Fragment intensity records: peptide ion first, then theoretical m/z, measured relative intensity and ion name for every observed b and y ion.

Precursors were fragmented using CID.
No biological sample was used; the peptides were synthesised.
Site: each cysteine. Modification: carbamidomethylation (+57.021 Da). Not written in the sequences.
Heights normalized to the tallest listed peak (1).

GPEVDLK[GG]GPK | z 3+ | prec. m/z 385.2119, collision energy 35
> mass=155.08;height=0.27 b2
> mass=244.17;height=0.23 y2
> mass=272.17;height=0.13 y4++
> mass=284.12;height=0.20 b3
> mass=301.19;height=1.00 y3
> mass=328.71;height=0.33 y5++
> mass=427.22;height=0.20 b7++
> mass=435.76;height=0.57 y7++
> mass=455.74;height=0.07 b8++
> mass=498.22;height=0.30 b5
> mass=500.28;height=0.77 y8++
> mass=543.32;height=0.23 y4
> mass=548.80;height=0.30 y9++
> mass=611.30;height=0.10 b6
> mass=771.44;height=0.07 y6

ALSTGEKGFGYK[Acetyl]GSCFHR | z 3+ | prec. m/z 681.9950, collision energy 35
> mass=272.16;height=0.02 b3
> mass=310.14;height=0.01 y4++
> mass=312.18;height=0.03 y2
> mass=353.66;height=0.02 y5++
> mass=373.21;height=0.01 b4
> mass=382.17;height=0.04 y6++
> mass=430.23;height=0.01 b5
> mass=446.23;height=0.02 b9++
> mass=459.25;height=0.04 y3
> mass=467.22;height=0.07 y7++
> mass=548.75;height=0.06 y8++
> mass=556.27;height=0.03 b11++
> mass=559.27;height=0.02 b6
> mass=577.26;height=0.06 y9++
> mass=619.28;height=0.06 y4
> mass=641.33;height=0.05 b12++
> mass=650.80;height=0.04 y10++
> mass=669.84;height=0.18 b13++
> mass=706.31;height=0.05 y5
> mass=713.35;height=0.01 b14++
> mass=743.36;height=0.07 y12++
> mass=744.39;height=0.03 b8
> mass=763.33;height=0.28 y6
> mass=807.88;height=0.07 y13++
> mass=836.39;height=0.24 y14++
> mass=886.91;height=0.25 y15++
> mass=891.46;height=0.04 b9
> mass=930.43;height=1.00 y16++
> mass=933.44;height=0.07 y7
> mass=935.43;height=0.10 b17++
> mass=948.48;height=0.04 b10
> mass=986.97;height=0.02 y17++
> mass=1111.54;height=0.02 b11
> mass=1153.52;height=0.02 y9
> mass=1281.65;height=0.01 b12
> mass=1357.61;height=0.01 y11

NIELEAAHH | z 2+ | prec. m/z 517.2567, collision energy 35
> mass=156.08;height=0.07 y1
> mass=228.13;height=0.28 b2
> mass=293.14;height=0.04 y2
> mass=339.17;height=0.05 y6++
> mass=357.18;height=0.28 b3
> mass=364.17;height=0.08 y3
> mass=403.69;height=0.09 y7++
> mass=435.21;height=0.29 y4
> mass=439.72;height=0.04 b8++
> mass=460.24;height=0.23 y8++
> mass=470.26;height=0.14 b4
> mass=564.25;height=0.35 y5
> mass=599.30;height=0.08 b5
> mass=670.34;height=0.07 b6
> mass=677.34;height=0.51 y6
> mass=741.38;height=0.04 b7
> mass=806.38;height=1.00 y7
> mass=878.44;height=0.24 b8

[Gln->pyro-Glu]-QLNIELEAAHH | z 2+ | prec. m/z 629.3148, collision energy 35
> mass=225.12;height=0.06 b2
> mass=293.14;height=0.04 y2
> mass=339.17;height=0.66 b3
> mass=364.17;height=0.11 y3
> mass=403.69;height=0.02 y7++
> mass=435.21;height=0.35 y4
> mass=452.25;height=0.42 b4
> mass=460.24;height=0.07 y8++
> mass=517.26;height=0.08 y9++
> mass=551.78;height=0.05 b10++
> mass=564.25;height=0.54 y5
> mass=581.29;height=0.39 b5
> mass=677.34;height=0.71 y6
> mass=694.38;height=0.15 b6
> mass=806.38;height=1.00 y7
> mass=823.42;height=0.10 b7
> mass=894.46;height=0.05 b8
> mass=919.46;height=0.06 y8
> mass=965.49;height=0.02 b9
> mass=1102.55;height=0.09 b10

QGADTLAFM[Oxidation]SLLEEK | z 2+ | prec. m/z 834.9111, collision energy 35
> mass=257.12;height=0.02 b3
> mass=276.16;height=0.09 y2
> mass=372.15;height=0.07 b4
> mass=405.20;height=0.19 y3
> mass=433.22;height=0.02 y7++
> mass=473.20;height=0.03 b5
> mass=506.75;height=0.02 y8++
> mass=518.28;height=0.22 y4
> mass=542.27;height=0.02 y9++
> mass=586.28;height=0.10 b6
> mass=598.82;height=0.03 y10++
> mass=631.37;height=0.13 y5
> mass=649.34;height=0.05 y11++
> mass=657.32;height=0.12 b7
> mass=706.85;height=0.06 y12++
> mass=718.40;height=0.30 y6
> mass=742.37;height=0.14 y13++
> mass=770.88;height=0.19 y14++
> mass=804.39;height=0.24 b8
> mass=865.43;height=0.35 y7
> mass=951.42;height=0.10 b9
> mass=1012.50;height=0.75 y8
> mass=1038.46;height=0.05 b10
> mass=1083.54;height=1.00 y9
> mass=1151.54;height=0.07 b11
> mass=1196.62;height=0.23 y10
> mass=1264.62;height=0.12 b12
> mass=1297.67;height=0.21 y11
> mass=1393.67;height=0.07 b13
> mass=1412.70;height=0.06 y12
> mass=1483.73;height=0.01 y13
> mass=1522.71;height=0.11 b14
> mass=1540.76;height=0.04 y14

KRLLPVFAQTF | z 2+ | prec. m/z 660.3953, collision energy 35
> mass=267.13;height=0.14 y2
> mass=285.20;height=0.03 b2
> mass=395.19;height=0.04 y3
> mass=398.29;height=0.03 b3
> mass=427.78;height=0.05 b7++
> mass=463.30;height=0.10 b8++
> mass=466.23;height=0.02 y4
> mass=511.37;height=0.51 b4
> mass=527.33;height=0.42 b9++
> mass=577.86;height=1.00 b10++
> mass=596.35;height=0.04 y10++
> mass=608.42;height=0.03 b5
> mass=613.30;height=0.06 y5
> mass=707.49;height=0.30 b6
> mass=809.42;height=0.28 y7
> mass=854.56;height=0.34 b7
> mass=922.50;height=0.02 y8
> mass=925.60;height=0.31 b8
> mass=1053.66;height=0.27 b9
> mass=1154.70;height=0.01 b10
> mass=1191.69;height=0.02 y10

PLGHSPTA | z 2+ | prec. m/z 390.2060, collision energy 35
> mass=191.10;height=0.05 y2
> mass=211.14;height=0.12 b2
> mass=256.63;height=0.02 y5++
> mass=268.17;height=0.02 b3
> mass=288.16;height=0.29 y3
> mass=295.16;height=0.05 b6++
> mass=341.68;height=0.05 y7++
> mass=345.68;height=1.00 b7++
> mass=375.19;height=0.24 y4
> mass=405.22;height=0.12 b4
> mass=492.26;height=0.17 b5
> mass=569.27;height=0.22 y6
> mass=589.31;height=0.02 b6
> mass=682.35;height=0.06 y7
> mass=690.36;height=0.05 b7

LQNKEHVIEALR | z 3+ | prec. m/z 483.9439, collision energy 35
> mass=175.12;height=0.02 y1
> mass=242.15;height=0.11 b2
> mass=242.65;height=0.03 b4++
> mass=244.65;height=0.01 y4++
> mass=288.20;height=0.02 y2
> mass=301.19;height=0.01 y5++
> mass=350.72;height=0.02 y6++
> mass=356.19;height=0.02 b3
> mass=359.24;height=0.06 y3
> mass=375.70;height=0.06 b6++
> mass=419.25;height=0.04 y7++
> mass=425.23;height=0.14 b7++
> mass=488.28;height=0.03 y4
> mass=546.30;height=0.02 b9++
> mass=547.82;height=0.02 y9++
> mass=581.81;height=0.01 b10++
> mass=601.37;height=0.21 y5
> mass=604.84;height=1.00 y10++
> mass=613.33;height=0.01 b5
> mass=638.36;height=0.02 b11++
> mass=668.87;height=0.17 y11++
> mass=700.44;height=0.05 y6
> mass=750.39;height=0.03 b6
> mass=837.49;height=0.01 y7

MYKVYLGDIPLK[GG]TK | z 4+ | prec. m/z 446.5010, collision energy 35
> mass=147.11;height=0.01 y1
> mass=245.65;height=0.02 y3++
> mass=248.16;height=0.21 y2
> mass=261.64;height=0.01 b4++
> mass=295.11;height=0.04 b2
> mass=329.19;height=0.06 y8+++
> mass=343.17;height=0.02 b5++
> mass=350.72;height=1.00 y5++
> mass=366.89;height=0.04 y9+++
> mass=399.71;height=0.07 b6++
> mass=407.26;height=0.08 y6++
> mass=421.24;height=0.02 y10+++
> mass=423.21;height=0.03 b3
> mass=428.23;height=0.07 b7++
> mass=454.27;height=0.03 y11+++
> mass=485.74;height=0.41 b8++
> mass=490.30;height=0.68 y3
> mass=493.29;height=0.10 y8++
> mass=496.96;height=0.07 y12+++
> mass=512.61;height=0.13 b12+++
> mass=522.27;height=0.02 b4
> mass=542.28;height=0.60 b9++
> mass=546.30;height=0.02 b13+++
> mass=549.83;height=0.06 y9++
> mass=551.32;height=0.51 y13+++
> mass=590.81;height=0.11 b10++
> mass=603.38;height=0.21 y4
> mass=631.36;height=0.02 y10++
> mass=647.35;height=0.03 b11++
> mass=680.90;height=0.01 y11++
> mass=685.34;height=0.03 b5
> mass=700.44;height=0.24 y5
> mass=798.42;height=0.02 b6
> mass=970.47;height=0.14 b8
> mass=1083.55;height=0.03 b9

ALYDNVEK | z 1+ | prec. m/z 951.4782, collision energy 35
> mass=276.16;height=0.06 y2
> mass=348.19;height=0.11 b3
> mass=375.22;height=0.12 y3
> mass=463.22;height=0.13 b4
> mass=489.27;height=1.00 y4
> mass=577.26;height=0.41 b5
> mass=604.29;height=0.56 y5
> mass=676.33;height=0.89 b6
> mass=767.36;height=0.81 y6
> mass=805.37;height=0.55 b7
> mass=880.44;height=0.10 y7

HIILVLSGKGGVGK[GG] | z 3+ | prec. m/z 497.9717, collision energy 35
> mass=159.59;height=0.02 y2++
> mass=182.62;height=0.02 b3++
> mass=209.13;height=0.02 y3++
> mass=237.64;height=0.01 y4++
> mass=251.15;height=0.14 b2
> mass=261.16;height=0.44 y1
> mass=288.70;height=0.04 b5++
> mass=318.18;height=0.38 y2
> mass=330.20;height=0.04 y6++
> mass=345.24;height=0.19 b6++
> mass=358.71;height=0.12 y7++
> mass=364.23;height=0.15 b3
> mass=388.76;height=0.24 b7++
> mass=402.22;height=0.49 y8++
> mass=417.25;height=0.18 y3
> mass=458.76;height=0.37 y9++
> mass=474.27;height=0.20 y4
> mass=477.32;height=0.53 b4
> mass=481.31;height=0.30 b9++
> mass=508.30;height=0.05 y10++
> mass=509.82;height=0.08 b10++
> mass=531.29;height=0.27 y5
> mass=538.33;height=0.16 b11++
> mass=564.84;height=0.09 y11++
> mass=576.39;height=1.00 b5
> mass=587.87;height=0.13 b12++
> mass=616.38;height=0.20 b13++
> mass=659.38;height=0.13 y6
> mass=677.92;height=0.08 y13++
> mass=689.47;height=0.99 b6
> mass=716.40;height=0.30 y7
> mass=776.50;height=0.14 b7
> mass=803.44;height=0.34 y8
> mass=833.52;height=0.04 b8
> mass=916.52;height=0.07 y9
> mass=1015.59;height=0.02 y10